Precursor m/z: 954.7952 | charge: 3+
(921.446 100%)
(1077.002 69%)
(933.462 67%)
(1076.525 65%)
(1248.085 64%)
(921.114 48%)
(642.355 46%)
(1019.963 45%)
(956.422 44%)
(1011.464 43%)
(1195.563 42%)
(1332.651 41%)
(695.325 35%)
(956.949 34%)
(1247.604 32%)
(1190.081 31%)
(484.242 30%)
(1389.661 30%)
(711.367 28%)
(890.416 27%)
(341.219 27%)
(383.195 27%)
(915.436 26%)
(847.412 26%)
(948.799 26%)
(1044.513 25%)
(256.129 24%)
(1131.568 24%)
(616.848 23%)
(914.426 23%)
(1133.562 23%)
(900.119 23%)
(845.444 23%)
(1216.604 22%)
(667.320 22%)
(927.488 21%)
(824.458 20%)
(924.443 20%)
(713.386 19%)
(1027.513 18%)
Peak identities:
| m/z | ion |
|---|---|
| 642.355 | y(6) |
| 713.386 | y(7) |
| 1195.563 | y(11) |
| 1389.661 | y(13) |
| 695.325 | y(13)^2+ |
| 890.416 | y(17)^2+ |
| 1019.963 | y(19)^2+ |
| 1076.525 | y(20)^2+ |
| 1190.081 | y(22)^2+ |
| 1247.604 | y(23)^2+ |
| 1332.651 | y(25)^2+ |
| 921.114 | y(26)^3+ |
| 256.129 | b(3) |
| 484.242 | b(5) |
| 711.367 | b(7) |
| 824.458 | b(8) |
| 1131.568 | y(11)-CH4SO |
| 1011.464 | y(19)-NH3^2+ |
| 1044.513 | y(20)-CH4SO^2+ |
| 933.462 | precursor-CH4SO^3+ |
| 948.799 | precursor-H2O^3+ |
| 341.219 | internal NLL |
| 383.195 | internal PGLD |
| 921.446 | y(26)^3+ M+1 |
Peptide candidates:
1. TPGLDNLLQMSGFVGHGFM(ox)MAPAVAER (prob. 0.50)
2. TPGLDNLLQMSGFVGHGFMM(ox)APAVAER (prob. 0.40)
The doubt is over which residue is modified.
Observed mass: 2861.364 Da

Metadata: Sample origin: Myxococcus xanthus. The sample: material: cells; treatment: biotin 100 µM and cephalexin 35 µg/ml; time: 4 h; medium: 1% CTT liquid medium; extract: streptavidin enrichment of biotinylated proteins, on-bead tryptic digest. Protease for the digest: trypsin. Instrument: Orbitrap Exploris 480, HCD.